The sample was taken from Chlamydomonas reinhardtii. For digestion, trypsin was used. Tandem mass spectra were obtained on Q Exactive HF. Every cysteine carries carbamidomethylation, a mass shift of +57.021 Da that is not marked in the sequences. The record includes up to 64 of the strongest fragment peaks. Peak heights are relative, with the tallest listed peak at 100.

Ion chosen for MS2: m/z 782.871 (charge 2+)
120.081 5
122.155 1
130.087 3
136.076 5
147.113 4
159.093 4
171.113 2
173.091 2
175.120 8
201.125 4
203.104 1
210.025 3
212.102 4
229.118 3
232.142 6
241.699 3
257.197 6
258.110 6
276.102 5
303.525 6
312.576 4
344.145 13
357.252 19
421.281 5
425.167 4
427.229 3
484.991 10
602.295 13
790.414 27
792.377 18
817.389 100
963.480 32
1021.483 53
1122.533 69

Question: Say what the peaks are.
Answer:
175.12 y1
232.14 y2
817.39 y7
1021.48 y9
1122.53 y10
229.12 b2
344.15 b3
602.30 y11-H2O²⁺
201.13 a2
120.08 immonium F

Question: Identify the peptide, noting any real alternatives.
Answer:
- VEDVTGFPEMLDGR (99%)

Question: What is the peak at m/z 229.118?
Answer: mz=229.118; ion=b2; description=the first 2 residues (VE), charge 1+

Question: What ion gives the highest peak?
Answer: m/z 817.389 is y7: the last 7 residues (PEMLDGR), charge 1+.

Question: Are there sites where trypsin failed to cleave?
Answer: None.

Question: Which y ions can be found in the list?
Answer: y1, y2, y7, y9 and y10.